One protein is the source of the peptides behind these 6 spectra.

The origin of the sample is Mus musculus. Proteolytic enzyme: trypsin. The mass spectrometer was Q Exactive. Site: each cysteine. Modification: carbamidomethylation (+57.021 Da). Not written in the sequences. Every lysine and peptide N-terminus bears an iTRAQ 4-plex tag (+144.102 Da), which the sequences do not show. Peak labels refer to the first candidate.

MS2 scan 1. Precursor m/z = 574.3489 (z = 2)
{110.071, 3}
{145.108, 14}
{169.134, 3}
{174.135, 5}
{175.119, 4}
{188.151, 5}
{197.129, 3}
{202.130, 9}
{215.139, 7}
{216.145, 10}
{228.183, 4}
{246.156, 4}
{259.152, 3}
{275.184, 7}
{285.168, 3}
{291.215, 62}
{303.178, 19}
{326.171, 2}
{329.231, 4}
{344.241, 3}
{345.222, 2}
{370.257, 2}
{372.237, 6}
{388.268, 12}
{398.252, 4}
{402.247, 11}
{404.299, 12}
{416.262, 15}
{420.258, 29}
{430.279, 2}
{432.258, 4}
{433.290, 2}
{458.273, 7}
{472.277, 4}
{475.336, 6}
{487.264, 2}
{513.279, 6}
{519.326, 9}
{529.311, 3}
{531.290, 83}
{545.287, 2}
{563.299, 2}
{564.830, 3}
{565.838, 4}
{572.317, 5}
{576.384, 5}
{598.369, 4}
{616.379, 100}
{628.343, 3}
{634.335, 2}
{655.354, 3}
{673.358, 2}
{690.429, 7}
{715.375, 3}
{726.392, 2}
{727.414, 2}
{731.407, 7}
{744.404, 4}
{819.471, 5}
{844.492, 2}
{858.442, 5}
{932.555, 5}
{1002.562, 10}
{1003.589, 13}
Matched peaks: 145.11 is tag ion | 188.15 is a1+ | 216.15 is b1+ | 291.22 is y1+ | 329.23 is b2+ | 404.30 is y2+ | 430.28 is a3+ | 458.27 is b3+ | 475.34 is y3+ | 565.84 is precursor-NH3++ | 572.32 is b4+ | 576.38 is y4+ | 655.35 is b5-H2O+ | 673.36 is b5+ | 690.43 is y5+ | 726.39 is b6-H2O+ | 744.40 is b6+ | 819.47 is y6+ | 932.56 is y7+
Possible sequences: {"ALENTAIK": "firm, 99%"}

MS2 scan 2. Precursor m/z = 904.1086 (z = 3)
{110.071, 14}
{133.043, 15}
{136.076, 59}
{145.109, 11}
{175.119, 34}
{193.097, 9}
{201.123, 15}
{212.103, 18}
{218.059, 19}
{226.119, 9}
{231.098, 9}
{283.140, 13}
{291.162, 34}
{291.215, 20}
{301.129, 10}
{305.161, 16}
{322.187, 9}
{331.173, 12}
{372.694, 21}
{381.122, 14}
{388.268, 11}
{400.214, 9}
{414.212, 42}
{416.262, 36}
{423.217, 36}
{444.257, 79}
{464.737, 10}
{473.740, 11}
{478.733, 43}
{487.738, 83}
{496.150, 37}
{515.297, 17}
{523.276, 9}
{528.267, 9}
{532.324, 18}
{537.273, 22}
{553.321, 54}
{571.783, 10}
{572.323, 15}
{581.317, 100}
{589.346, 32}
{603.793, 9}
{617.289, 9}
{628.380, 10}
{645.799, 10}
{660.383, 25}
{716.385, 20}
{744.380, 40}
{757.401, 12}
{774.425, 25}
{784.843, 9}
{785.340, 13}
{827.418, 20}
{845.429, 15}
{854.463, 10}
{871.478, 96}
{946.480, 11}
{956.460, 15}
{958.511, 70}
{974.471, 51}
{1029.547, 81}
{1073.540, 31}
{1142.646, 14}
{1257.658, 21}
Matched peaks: 110.07 is H immonium | 133.04 is C(cam) immonium | 136.08 is Y immonium | 145.11 is tag ion | 175.12 is y1+ | 212.10 is int PN | 218.06 is int CG | 226.12 is int AGP | 231.10 is int TE | 283.14 is int PNA | 291.16 is b4++ | 301.13 is int HY | 305.16 is y2-NH3+ | 322.19 is y2+ | 331.17 is b2+ | 372.69 is b5++ | 381.12 is int CGY | 414.21 is b6-H2O++ | 416.26 is a3+ | 423.22 is b6++ | 444.26 is b3+ | 478.73 is b7-H2O++ | 487.74 is b7++ | 496.15 is int CGYD | 515.30 is y4-NH3+ | 528.27 is b8-H2O++ | 532.32 is y4+ | 537.27 is b8++ | 553.32 is a4+ | 572.32 is y5-NH3+ | 581.32 is b4+ | 589.35 is y5+ | 617.29 is b9++ | 645.80 is b10++ | 660.38 is y6+ | 716.39 is a5+ | 744.38 is b5+ | 757.40 is y7-NH3+ | 774.43 is y7+ | 784.84 is b12++ | 785.34 is b12++ isotope | 827.42 is b6-H2O+ | 845.43 is b6+ | 871.48 is y8+ | 946.48 is a7+ | 956.46 is b7-H2O+ | 958.51 is y9+ | 974.47 is b7+ | 1029.55 is y10+ | 1073.54 is b8+ | 1257.66 is y12+
Possible sequences: {"EGLHYTEVCGYDIASPNAGPLFR": "firm, 99%"}

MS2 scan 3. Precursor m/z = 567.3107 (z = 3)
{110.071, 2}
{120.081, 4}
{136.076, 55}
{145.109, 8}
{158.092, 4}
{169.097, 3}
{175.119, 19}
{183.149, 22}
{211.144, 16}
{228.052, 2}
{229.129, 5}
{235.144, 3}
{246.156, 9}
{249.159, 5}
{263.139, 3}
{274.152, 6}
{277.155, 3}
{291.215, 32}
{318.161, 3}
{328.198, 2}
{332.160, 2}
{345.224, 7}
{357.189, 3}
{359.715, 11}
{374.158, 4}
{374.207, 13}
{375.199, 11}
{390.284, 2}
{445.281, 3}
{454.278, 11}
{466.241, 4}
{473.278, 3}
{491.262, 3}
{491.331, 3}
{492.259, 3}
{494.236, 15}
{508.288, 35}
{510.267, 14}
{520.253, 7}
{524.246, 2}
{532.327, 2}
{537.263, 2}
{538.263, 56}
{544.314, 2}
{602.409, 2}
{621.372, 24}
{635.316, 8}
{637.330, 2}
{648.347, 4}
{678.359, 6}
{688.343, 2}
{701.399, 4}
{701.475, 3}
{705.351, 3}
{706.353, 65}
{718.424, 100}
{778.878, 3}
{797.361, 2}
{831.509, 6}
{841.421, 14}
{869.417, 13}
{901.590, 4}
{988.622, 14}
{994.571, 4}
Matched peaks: 136.08 is Y immonium | 145.11 is tag ion | 158.09 is y1-NH3+ | 169.10 is int PA | 175.12 is y1+ | 183.15 is int LP-CO | 211.14 is int LP | 229.13 is y2-NH3+ | 235.14 is int YV-CO | 246.16 is y2+ | 249.16 is int YL-CO | 263.14 is int YV | 274.15 is b1+ | 277.16 is int YL | 328.20 is y3-NH3+ | 332.16 is int YPA | 345.22 is y3+ | 357.19 is b2-H2O+ | 359.72 is y6++ | 374.21 is int YLP | 375.20 is b2+ | 473.28 is int PLYV | 491.26 is y4-NH3+ | 508.29 is y4+ | 510.27 is a3+ | 520.25 is b3-H2O+ | 538.26 is b3+ | 544.31 is int PLYVA | 621.37 is y5+ | 635.32 is b4+ | 678.36 is a5+ | 688.34 is b5-H2O+ | 701.40 is y6-NH3+ | 706.35 is b5+ | 718.42 is y6+ | 831.51 is y7+ | 841.42 is a6+ | 869.42 is b6+ | 994.57 is y8+
Possible sequences: {"ETYPAYLPLYVAR": "firm, 99%"}

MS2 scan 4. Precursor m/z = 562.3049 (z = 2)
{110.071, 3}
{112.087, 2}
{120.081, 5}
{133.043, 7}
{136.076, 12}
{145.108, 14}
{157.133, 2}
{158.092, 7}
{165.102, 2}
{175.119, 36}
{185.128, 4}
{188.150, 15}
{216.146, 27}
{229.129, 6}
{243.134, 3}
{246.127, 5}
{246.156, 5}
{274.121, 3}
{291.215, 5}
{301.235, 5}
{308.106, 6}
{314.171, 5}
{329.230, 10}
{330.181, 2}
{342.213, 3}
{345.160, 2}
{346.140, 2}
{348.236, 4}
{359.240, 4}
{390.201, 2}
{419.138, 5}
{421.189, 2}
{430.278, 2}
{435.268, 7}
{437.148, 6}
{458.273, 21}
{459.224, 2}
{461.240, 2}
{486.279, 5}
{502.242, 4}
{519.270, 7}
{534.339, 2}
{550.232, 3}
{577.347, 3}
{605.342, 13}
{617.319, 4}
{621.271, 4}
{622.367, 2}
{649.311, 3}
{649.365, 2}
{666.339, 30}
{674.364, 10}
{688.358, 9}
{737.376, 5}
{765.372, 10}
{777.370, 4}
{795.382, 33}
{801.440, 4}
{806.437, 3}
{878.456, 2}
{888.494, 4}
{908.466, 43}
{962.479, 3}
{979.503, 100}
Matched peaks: 112.09 is R-NH3 immonium | 120.08 is F immonium | 133.04 is C(cam) immonium | 145.11 is tag ion | 157.13 is int IA-CO | 158.09 is y1-NH3+ | 175.12 is y1+ | 185.13 is int IA | 188.15 is a1+ | 216.15 is b1+ | 229.13 is y2-NH3+ | 243.13 is int IE | 246.13 is int CI-CO | 246.16 is y2+ | 274.12 is int CI | 301.24 is a2+ | 308.11 is int FC | 329.23 is b2+ | 342.21 is y3-NH3+ | 345.16 is int CIA | 359.24 is y3+ | 390.20 is int IEF | 419.14 is int EFC-H2O | 421.19 is int FCI | 430.28 is a3+ | 437.15 is int EFC | 458.27 is b3+ | 502.24 is y4-NH3+ | 519.27 is y4+ | 550.23 is int IEFC | 577.35 is a4+ | 605.34 is b4+ | 649.31 is y5-NH3+ | 666.34 is y5+ | 737.38 is a5+ | 765.37 is b5+ | 777.37 is y6-H2O+ | 795.38 is y6+ | 878.46 is b6+ | 908.47 is y7+
Possible sequences: {"AIEFCIAR": "firm, 99%"}

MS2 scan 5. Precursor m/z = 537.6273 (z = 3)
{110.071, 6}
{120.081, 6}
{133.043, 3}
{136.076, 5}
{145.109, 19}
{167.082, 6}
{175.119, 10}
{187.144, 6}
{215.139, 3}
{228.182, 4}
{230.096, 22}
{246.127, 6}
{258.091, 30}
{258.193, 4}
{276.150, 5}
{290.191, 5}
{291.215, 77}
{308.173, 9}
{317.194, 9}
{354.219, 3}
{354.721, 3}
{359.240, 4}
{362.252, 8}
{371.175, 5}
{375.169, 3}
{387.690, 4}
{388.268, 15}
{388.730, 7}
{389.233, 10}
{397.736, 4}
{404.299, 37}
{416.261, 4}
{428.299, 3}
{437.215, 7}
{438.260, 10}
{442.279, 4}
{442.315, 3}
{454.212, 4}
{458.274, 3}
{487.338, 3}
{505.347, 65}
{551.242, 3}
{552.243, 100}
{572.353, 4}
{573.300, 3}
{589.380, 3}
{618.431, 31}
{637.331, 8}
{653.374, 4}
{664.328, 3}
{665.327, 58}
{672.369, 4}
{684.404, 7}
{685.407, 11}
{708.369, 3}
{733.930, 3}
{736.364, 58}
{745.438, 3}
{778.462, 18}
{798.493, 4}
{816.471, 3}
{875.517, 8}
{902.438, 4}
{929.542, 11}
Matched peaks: 133.04 is C(cam) immonium | 136.08 is Y immonium | 145.11 is tag ion | 187.14 is int IT-CO | 215.14 is int IT | 230.10 is int PC-CO | 258.09 is int PC | 291.22 is y1+ | 308.17 is b1+ | 371.18 is int PCI | 375.17 is int CIT | 404.30 is y2+ | 437.22 is b2+ | 438.26 is y6++ | 487.34 is y3-H2O+ | 505.35 is y3+ | 552.24 is b3+ | 618.43 is y4+ | 637.33 is a4+ | 665.33 is b4+ | 708.37 is a5+ | 736.36 is b5+ | 778.46 is y5+ | 875.52 is y6+
Possible sequences: {"YEDLAPCITLK": "firm, 99%"}

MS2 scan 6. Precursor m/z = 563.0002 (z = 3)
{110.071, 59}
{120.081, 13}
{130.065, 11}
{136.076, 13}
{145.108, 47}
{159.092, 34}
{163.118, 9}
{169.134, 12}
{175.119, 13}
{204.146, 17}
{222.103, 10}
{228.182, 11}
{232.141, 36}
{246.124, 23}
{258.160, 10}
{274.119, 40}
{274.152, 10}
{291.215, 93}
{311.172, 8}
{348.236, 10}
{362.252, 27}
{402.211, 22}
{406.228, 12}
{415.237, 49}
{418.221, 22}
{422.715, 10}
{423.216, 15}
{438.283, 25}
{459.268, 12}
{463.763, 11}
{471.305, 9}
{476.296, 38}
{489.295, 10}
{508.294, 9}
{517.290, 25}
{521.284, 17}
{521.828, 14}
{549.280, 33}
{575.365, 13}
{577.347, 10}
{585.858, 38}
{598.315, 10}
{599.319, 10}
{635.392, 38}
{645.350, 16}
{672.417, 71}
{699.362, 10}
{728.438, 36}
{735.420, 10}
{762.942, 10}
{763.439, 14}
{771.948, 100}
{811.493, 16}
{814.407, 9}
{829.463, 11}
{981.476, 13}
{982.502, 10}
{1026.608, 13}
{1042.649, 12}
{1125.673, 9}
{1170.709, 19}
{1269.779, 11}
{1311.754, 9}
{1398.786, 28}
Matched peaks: 145.11 is tag ion | 159.09 is W immonium | 204.15 is a1+ | 232.14 is b1+ | 291.22 is y1+ | 311.17 is int PVN | 362.25 is y2+ | 418.22 is b2+ | 459.27 is y3-NH3+ | 471.31 is y7++ | 476.30 is y3+ | 489.30 is a3+ | 508.29 is b7++ | 517.29 is b3+ | 521.83 is y8++ | 575.37 is y4+ | 577.35 is y9-NH3++ | 585.86 is y9++ | 635.39 is y10++ | 645.35 is b4+ | 672.42 is y5+ | 728.44 is y11++ | 811.49 is y6-NH3+ | 1042.65 is y8+ | 1170.71 is y9+ | 1269.78 is y10+
Possible sequences: {"SWVQTLRPVNAK": "firm, 99%"}

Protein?
Tripeptidyl-peptidase 2 (Tpp2, Q64514).

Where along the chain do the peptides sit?
ALENTAIK (481-488), EGLHYTEVCGYDIASPNAGPLFR (606-628), AIEFCIAR (729-736), YEDLAPCITLK (781-791), SWVQTLRPVNAK (792-803), ETYPAYLPLYVAR (1060-1072).

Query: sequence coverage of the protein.
Covered: 75 of 1262 residues = 6%.